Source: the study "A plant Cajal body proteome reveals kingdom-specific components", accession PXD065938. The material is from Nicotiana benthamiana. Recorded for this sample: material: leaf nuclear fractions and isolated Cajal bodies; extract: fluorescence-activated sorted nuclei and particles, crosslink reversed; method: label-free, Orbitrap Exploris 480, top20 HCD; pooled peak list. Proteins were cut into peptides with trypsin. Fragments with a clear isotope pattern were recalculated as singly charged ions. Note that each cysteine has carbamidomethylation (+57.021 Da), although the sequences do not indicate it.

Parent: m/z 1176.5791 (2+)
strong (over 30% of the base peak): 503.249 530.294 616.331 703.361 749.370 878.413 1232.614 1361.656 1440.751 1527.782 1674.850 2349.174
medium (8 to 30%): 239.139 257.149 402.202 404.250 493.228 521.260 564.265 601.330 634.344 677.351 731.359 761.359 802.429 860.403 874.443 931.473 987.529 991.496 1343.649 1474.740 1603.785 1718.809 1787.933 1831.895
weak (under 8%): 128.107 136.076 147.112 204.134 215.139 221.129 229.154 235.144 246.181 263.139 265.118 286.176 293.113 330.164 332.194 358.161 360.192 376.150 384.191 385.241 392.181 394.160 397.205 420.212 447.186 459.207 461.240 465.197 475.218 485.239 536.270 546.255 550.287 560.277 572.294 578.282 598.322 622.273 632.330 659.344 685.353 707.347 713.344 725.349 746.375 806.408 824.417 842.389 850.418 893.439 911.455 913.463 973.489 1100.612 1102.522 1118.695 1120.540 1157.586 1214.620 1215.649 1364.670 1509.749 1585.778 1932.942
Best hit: [+42.0106]-LTYTLDEIEGPFEVSPDGTVK 80%
Precursor neutral mass: 2351.144 Da
Ion assignments: a1 (128.107) | imm(Y) (136.076) | y1 (147.112) | internal-TL (215.139) | a2 (229.154) | b2-H2O (239.139) | y2 (246.181) | b2 (257.149) | internal-TY (265.118) | internal-TLD (330.164) | internal-LDE (358.161) | internal-IEGP (397.205) | b3-H2O (402.202) | y4 (404.250) | b3 (420.212) | internal-TLDE (459.207) | internal-YTLD (493.228) | b4-H2O (503.249) | b4 (521.260) | y6-H2O (598.322) | y6 (616.331) | b5 (634.344) | y7-H2O (685.353) | y7 (703.361) | b6-H2O (731.359) | b6 (749.370) | y8 (802.429) | a7 (850.418) | b7-H2O (860.403) | b7 (878.413) | y9-H2O (913.463) | y9 (931.473) | b8-H2O (973.489) | b8 (991.496) | b9-H2O (1102.522) | b9 (1120.540) | y11-H2O (1157.586) | y12 (1232.614) | y13-H2O (1343.649) | y13 (1361.656) | y14 (1474.740) | y15-H2O (1585.778) | y15 (1603.785) | y16 (1718.809) | y17 (1831.895) | y18 (1932.942)